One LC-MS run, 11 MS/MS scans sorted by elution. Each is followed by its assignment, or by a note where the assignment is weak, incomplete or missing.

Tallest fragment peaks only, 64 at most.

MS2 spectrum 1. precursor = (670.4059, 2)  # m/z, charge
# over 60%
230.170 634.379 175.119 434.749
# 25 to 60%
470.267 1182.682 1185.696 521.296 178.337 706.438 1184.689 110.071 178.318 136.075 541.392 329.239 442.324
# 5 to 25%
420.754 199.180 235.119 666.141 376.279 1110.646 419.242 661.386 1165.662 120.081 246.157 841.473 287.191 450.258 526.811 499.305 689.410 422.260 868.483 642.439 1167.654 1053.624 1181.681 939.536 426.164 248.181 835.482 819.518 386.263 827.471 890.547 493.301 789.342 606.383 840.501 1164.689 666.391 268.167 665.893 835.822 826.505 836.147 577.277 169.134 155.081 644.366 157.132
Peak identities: 110.071 = Imm-H; 136.075 = Imm-Y; 175.119 = y1+; 230.170 = tag ion; 287.191 = b1+; 419.242 = internal ALPH; 422.260 = a2+; 434.749 = b6++; 450.258 = b2+; 470.267 = b7++; 493.301 = a3+; 521.296 = b3+; 526.811 = b8++; 606.383 = a4+; 634.379 = b4+; 689.410 = y6-NH3+; 706.438 = y6+; 819.518 = y7+; 840.501 = a6+; 868.483 = b6+; 890.547 = y8+; 939.536 = b7+; 1053.624 = y9+
Candidates, best first:
#1 (tmt)-GYALPHAILR (99%)
Modified residues: a TMT 6/10/11-plex tag on the N-terminus
Intensity explained: 50%
Termini: one end was not made by the enzyme
Stretches of unproven order: P5-H6

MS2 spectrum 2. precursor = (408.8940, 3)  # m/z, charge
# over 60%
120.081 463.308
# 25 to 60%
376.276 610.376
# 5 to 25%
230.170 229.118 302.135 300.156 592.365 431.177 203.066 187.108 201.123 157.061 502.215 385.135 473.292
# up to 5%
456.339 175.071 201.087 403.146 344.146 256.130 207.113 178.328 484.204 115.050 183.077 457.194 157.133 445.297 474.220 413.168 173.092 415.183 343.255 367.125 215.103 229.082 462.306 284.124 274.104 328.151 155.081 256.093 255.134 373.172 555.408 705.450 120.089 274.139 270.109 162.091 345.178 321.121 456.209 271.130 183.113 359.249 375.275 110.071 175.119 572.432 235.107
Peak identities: 120.081 = Imm-F; 173.092 = internal EA-CO; 175.071 = a2+; 183.077 = internal EA-H2O; 187.108 = internal DV-CO; 201.087 = internal EA; 201.123 = internal VE-CO; 203.066 = b2+; 207.113 = internal FS-CO; 215.103 = internal DV; 229.118 = internal VE; 230.170 = tag ion; 235.107 = internal FS; 274.139 = a3+; 284.124 = b3-H2O+; 300.156 = internal VEA; 302.135 = b3+; 344.146 = internal DVE; 359.249 = y1-NH3+; 376.276 = y1+; 413.168 = b4-H2O+; 415.183 = internal DVEA; 431.177 = b4+; 445.297 = y2-H2O+; 463.308 = y2+; 474.220 = a5+; 484.204 = b5-H2O+; 502.215 = b5+; 592.365 = y3-H2O+; 610.376 = y3+; 705.450 = y4-H2O+
Candidates, best first:
#1 SDVEAIFSK(tmt) (99%)
Modified residues: a TMT 6/10/11-plex tag on K9
Intensity explained: 82%
Stretches of unproven order: S1-D2

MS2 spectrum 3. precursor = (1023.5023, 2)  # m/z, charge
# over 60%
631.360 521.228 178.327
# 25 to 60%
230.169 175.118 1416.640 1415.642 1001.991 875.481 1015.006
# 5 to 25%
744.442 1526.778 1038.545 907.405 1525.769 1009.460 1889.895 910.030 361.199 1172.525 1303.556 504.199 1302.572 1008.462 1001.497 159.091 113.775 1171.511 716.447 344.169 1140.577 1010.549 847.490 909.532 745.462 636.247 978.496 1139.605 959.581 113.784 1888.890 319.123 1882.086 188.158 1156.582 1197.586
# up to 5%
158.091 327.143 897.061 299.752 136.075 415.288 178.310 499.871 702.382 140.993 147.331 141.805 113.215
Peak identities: 136.075 = Imm-Y; 158.091 = y1-NH3+; 159.091 = Imm-W; 175.118 = y1+; 230.169 = tag ion; 344.169 = y2-NH3+; 361.199 = y2+; 415.288 = b2+; 504.199 = y3-NH3+; 521.228 = y3+; 631.360 = b4+; 636.247 = y4+; 716.447 = a5+; 744.442 = b5+; 847.490 = a6+; 875.481 = b6+; 907.405 = y7+; 1008.462 = y8+; 1010.549 = a7+; 1038.545 = b7+; 1139.605 = b8+; 1171.511 = y9+; 1302.572 = y10+; 1415.642 = y11+; 1416.640 = y11+ isotope; 1525.769 = b12+; 1526.778 = b12+ isotope
Candidates, best first:
#1 K(tmt)GTDIMYTGTLDC(cam)WR (50%)
#2 (tmt)-KGTDIMYTGTLDC(cam)WR (45%)

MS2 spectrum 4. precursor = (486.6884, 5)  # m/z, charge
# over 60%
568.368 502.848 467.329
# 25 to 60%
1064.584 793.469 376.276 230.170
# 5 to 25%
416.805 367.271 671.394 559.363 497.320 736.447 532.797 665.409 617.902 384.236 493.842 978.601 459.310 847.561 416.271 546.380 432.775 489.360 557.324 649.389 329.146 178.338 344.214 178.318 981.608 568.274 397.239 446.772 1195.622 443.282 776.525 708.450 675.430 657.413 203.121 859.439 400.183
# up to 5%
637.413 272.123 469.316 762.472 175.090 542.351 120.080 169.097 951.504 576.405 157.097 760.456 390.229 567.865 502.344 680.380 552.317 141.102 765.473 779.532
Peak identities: 141.102 = internal PA-CO; 157.097 = internal GV; 169.097 = internal PA; 230.170 = tag ion; 272.123 = internal VGD; 329.146 = internal GVGD; 367.271 = y2++; 376.276 = y1+; 384.236 = b3+; 397.239 = b8++; 416.805 = y3++; 446.772 = b9++; 467.329 = y4++; 493.842 = y5-H2O++; 497.320 = b4+; 502.848 = y5++; 532.797 = b11++; 559.363 = y6-H2O++; 568.368 = y6++; 617.902 = y7++; 637.413 = a6+; 665.409 = b6+; 708.450 = a7+; 736.447 = b7+; 765.473 = a8+; 793.469 = b8+; 1064.584 = b11+; 1195.622 = b12+
Candidates, best first:
#1 LNRLPAAGVGDMVMATVK(tmt)K(tmt) (99%)
Modified residues: a TMT 6/10/11-plex tag on K18 and a TMT 6/10/11-plex tag on K19
Intensity explained: 72%
Stretches of unproven order: L1-R3, P5-A6, G10-D11

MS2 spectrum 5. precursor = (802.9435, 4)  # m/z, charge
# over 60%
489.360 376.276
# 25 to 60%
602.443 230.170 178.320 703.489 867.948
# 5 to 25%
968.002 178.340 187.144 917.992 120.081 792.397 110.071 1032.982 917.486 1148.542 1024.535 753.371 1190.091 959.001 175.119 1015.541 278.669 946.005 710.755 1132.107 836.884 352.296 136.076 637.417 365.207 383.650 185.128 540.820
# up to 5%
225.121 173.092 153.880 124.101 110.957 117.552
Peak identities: 173.092 = internal AT; 230.170 = tag ion; 376.276 = y1+; 489.360 = y2+; 602.443 = y3+; 703.489 = y4+; 792.397 = b5+; 867.948 = b12++; 917.486 = b13++; 917.992 = b13++ isotope; 959.001 = b14-H2O++; 968.002 = b14++; 1015.541 = b7-H2O+; 1024.535 = b15++; 1132.107 = b17++; 1148.542 = b8+
Candidates, best first:
#1 GMDK(tmt)MIQDGK(tmt)GDVTITNDGATILK(tmt) (90%)
Modified residues: a TMT 6/10/11-plex tag on K4, a TMT 6/10/11-plex tag on K10 and a TMT 6/10/11-plex tag on K24
Intensity explained: 64%
Stretches of unproven order: G1-M5, I6-D8, G9-D12, T16-N17, D18-A20

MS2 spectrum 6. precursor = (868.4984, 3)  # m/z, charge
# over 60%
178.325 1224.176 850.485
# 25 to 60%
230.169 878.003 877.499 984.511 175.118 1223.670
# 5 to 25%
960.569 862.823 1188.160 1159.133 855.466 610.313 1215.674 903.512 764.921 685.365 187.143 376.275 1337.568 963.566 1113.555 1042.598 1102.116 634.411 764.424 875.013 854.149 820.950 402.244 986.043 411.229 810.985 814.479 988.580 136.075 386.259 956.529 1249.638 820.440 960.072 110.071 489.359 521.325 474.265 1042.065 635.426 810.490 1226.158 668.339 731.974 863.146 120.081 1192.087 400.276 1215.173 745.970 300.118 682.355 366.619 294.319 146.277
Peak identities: 136.075 = Imm-Y; 175.118 = y1+; 230.169 = tag ion; 402.244 = y3+; 521.325 = b2+; 634.411 = b3+; 668.339 = y6-NH3+; 685.365 = y6+; 745.970 = b9++; 764.424 = y12++; 764.921 = y12++ isotope; 810.490 = b10++; 810.985 = b10++ isotope; 820.950 = y13++; 850.485 = b5+; 855.466 = y8+; 862.823 = precursor-NH3+++; 875.013 = b11++; 877.499 = y14++; 878.003 = y14++ isotope; 903.512 = b12++; 960.072 = b13++; 963.566 = b6+; 984.511 = y9+; 988.580 = b14++; 1042.065 = y17++; 1113.555 = y10+; 1215.173 = b18++; 1215.674 = b18++ isotope
Candidates, best first:
#1 YK(tmt)ITDIIGK(tmt)EEGIGPENLR (99%)
Modified residues: a TMT 6/10/11-plex tag on K2 and a TMT 6/10/11-plex tag on K9
Intensity explained: 49%
Stretches of unproven order: Y1-K2, T4-D5, G8-K9, P15-E16, N17-L18

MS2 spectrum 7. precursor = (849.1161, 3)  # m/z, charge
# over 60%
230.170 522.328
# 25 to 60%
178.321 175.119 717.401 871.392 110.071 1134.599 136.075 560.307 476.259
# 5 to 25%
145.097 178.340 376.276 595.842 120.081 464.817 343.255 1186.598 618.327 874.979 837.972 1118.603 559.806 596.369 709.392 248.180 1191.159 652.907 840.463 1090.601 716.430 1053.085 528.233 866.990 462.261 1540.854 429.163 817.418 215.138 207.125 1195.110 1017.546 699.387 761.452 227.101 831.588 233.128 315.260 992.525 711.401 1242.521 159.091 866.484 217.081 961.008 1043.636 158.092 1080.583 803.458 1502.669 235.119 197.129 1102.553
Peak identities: 120.081 = Imm-F; 136.075 = Imm-Y; 158.092 = y1-NH3+; 175.119 = y1+; 230.170 = tag ion; 315.260 = a1+; 343.255 = b1+; 464.817 = b4++; 522.328 = b5++; 716.430 = b8++; 837.972 = b10++; 866.484 = b11++; 866.990 = b11++ isotope; 871.392 = y7+; 1043.636 = b5+; 1242.521 = y10+; 1502.669 = y12+
Candidates, best first:
#1 (tmt)-LIK(tmt)DDFLQQN(deam)GYTPYDR (98%)
Modified residues: a TMT 6/10/11-plex tag on the N-terminus, a TMT 6/10/11-plex tag on K3 and deamidation on N10
Intensity explained: 37%
Stretches of unproven order: I2-D4, F6-L7, Q9-N10, Y12-D16

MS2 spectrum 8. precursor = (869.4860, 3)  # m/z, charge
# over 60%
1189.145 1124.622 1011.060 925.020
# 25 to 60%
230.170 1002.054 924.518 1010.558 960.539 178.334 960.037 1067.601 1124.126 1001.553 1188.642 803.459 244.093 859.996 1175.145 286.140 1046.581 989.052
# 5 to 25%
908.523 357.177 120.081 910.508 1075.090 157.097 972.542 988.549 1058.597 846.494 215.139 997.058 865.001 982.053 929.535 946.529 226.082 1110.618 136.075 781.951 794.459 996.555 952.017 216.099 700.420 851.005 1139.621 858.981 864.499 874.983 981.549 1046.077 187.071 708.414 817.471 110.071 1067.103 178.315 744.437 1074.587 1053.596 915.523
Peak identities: 120.081 = Imm-F; 157.097 = b2+; 216.099 = internal SGA; 230.170 = tag ion; 286.140 = b3+; 357.177 = internal INE; 744.437 = y11++; 803.459 = b11++; 859.996 = b12++; 924.518 = b13++; 925.020 = b13++ isotope; 960.037 = b14++; 960.539 = b14++ isotope; 1001.553 = y9+; 1002.054 = b15-NH3++; 1010.558 = b15++; 1011.060 = b15++ isotope; 1058.597 = b16-NH3++; 1067.103 = b16++; 1124.126 = b17++; 1124.622 = b17++ isotope; 1188.642 = b18++
Candidates, best first:
#1 VGEFSGANK(tmt)EK(tmt)LEATINELV (99%)
Modified residues: a TMT 6/10/11-plex tag on K9 and a TMT 6/10/11-plex tag on K11
Intensity explained: 51%
Stretches of unproven order: V1-G2, F4-K9, E10-K11, L19-V20

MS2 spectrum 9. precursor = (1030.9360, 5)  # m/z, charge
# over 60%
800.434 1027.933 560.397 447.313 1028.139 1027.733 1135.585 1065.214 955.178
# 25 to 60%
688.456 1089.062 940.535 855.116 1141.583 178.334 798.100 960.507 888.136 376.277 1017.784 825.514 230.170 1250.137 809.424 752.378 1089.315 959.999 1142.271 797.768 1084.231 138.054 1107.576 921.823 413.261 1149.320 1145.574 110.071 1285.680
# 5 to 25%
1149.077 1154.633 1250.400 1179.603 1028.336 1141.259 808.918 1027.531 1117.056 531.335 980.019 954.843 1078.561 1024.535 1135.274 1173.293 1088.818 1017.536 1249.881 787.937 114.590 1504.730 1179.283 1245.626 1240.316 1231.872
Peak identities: 110.071 = Imm-H; 230.170 = tag ion; 376.277 = y1+; 413.261 = y5++; 447.313 = y2+; 531.335 = b3+; 560.397 = y3+; 688.456 = y4+; 752.378 = y11++; 797.768 = b16+++; 798.100 = b16+++ isotope; 800.434 = b6+; 808.918 = y12++; 809.424 = y12++ isotope; 825.514 = y5+; 855.116 = b18+++; 888.136 = b19+++; 921.823 = b20+++; 940.535 = y6+; 954.843 = b21+++; 955.178 = b21+++ isotope; 959.999 = b14++; 960.507 = b14++ isotope; 980.019 = y16++; 1027.531 = precursor-NH3^5; 1027.733 = precursor-NH3^5 isotope; 1027.933 = precursor-NH3^5 2nd isotope; 1028.139 = precursor-NH3^5 3rd isotope; 1107.576 = b26+++; 1141.259 = b27+++; 1154.633 = y8+; 1285.680 = y9+
Candidates, best first:
#1 (tmt)-TSLGPN(deam)GLDK(tmt)MMVDK(tmt)DGDVTVTNDGATILSMMDVDHQIAK(tmt) (95%)
Modified residues: a TMT 6/10/11-plex tag on the N-terminus, deamidation on N6, a TMT 6/10/11-plex tag on K10, a TMT 6/10/11-plex tag on K15 and a TMT 6/10/11-plex tag on K40
Intensity explained: 61%
Stretches of unproven order: T1-L3, G4-N6, G7-D14, K15-D16, G17-D18, T22-D24, G25-A26, S30-M31, D33-V34

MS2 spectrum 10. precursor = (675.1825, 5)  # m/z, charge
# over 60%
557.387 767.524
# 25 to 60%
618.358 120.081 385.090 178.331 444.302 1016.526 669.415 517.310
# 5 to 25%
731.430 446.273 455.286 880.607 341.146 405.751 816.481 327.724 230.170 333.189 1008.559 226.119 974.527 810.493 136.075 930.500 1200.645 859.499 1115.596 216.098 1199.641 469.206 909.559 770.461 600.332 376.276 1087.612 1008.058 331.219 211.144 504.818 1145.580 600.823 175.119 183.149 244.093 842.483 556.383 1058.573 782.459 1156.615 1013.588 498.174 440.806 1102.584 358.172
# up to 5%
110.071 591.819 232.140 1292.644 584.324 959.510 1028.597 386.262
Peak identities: 120.081 = Imm-F; 175.119 = y1+; 183.149 = internal IP-CO; 211.144 = internal IP; 216.098 = internal SQ; 226.119 = internal PQ; 230.170 = tag ion; 232.140 = y2+; 244.093 = internal QD; 331.219 = b1+; 333.189 = y3+; 341.146 = internal PQD; 444.302 = b2+; 446.273 = y4+; 469.206 = internal PQDQ; 517.310 = y5+; 557.387 = b3+; 618.358 = y6+; 669.415 = internal PK(tmt)VD; 767.524 = b5+; 816.481 = internal PK(tmt)VDF; 859.499 = y8+; 880.607 = b6+; 974.527 = y9+; 1008.058 = y16++; 1008.559 = y16++ isotope; 1102.584 = y10+; 1199.641 = y11+; 1200.645 = y11+ isotope
Candidates, best first:
#1 (tmt)-TIIPLISQC(cam)TPK(tmt)VDFPQDQLTALTGR picked at isotope +1 (99%)
Modified residues: a TMT 6/10/11-plex tag on the N-terminus, carbamidomethylation on C9 and a TMT 6/10/11-plex tag on K12
Intensity explained: 63%
Stretches of unproven order: P4-L5, S7-T10, P11-F15, Q19-L20

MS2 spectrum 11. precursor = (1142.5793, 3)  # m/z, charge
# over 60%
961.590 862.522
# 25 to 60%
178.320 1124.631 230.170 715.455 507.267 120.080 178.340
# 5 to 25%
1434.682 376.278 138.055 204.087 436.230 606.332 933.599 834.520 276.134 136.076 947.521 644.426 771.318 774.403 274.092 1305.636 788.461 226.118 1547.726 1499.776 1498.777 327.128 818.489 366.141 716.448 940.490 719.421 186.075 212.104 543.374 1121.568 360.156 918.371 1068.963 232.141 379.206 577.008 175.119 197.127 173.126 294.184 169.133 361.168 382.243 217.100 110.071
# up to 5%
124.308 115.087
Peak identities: 120.080 = Imm-F; 169.133 = internal VP-CO; 175.119 = y1+; 197.127 = internal VP; 212.104 = internal PN; 230.170 = tag ion; 232.141 = y2+; 276.134 = internal AGF; 327.128 = internal PND; 379.206 = y3+; 436.230 = y4+; 507.267 = y5+; 543.374 = b2+; 606.332 = y6+; 644.426 = b3+; 715.455 = b4+; 719.421 = y7+; 818.489 = y8+; 862.522 = b5+; 933.599 = a6+; 947.521 = y9+; 961.590 = b6+; 1305.636 = y12+; 1434.682 = y13+
Candidates, best first:
#1 (tmt)-K(lac)ITAFVPNDGC(cam)LNFIEENDEVLVAGFGR (75%)
#2 something unlisted (25%)

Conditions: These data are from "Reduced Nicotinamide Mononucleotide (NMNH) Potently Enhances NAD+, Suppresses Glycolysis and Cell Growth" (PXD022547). The sample was sourced from Homo sapiens. Protein cleavage by trypsin. Tandem mass spectra were obtained on Orbitrap Fusion Lumos by means of HCD fragmentation.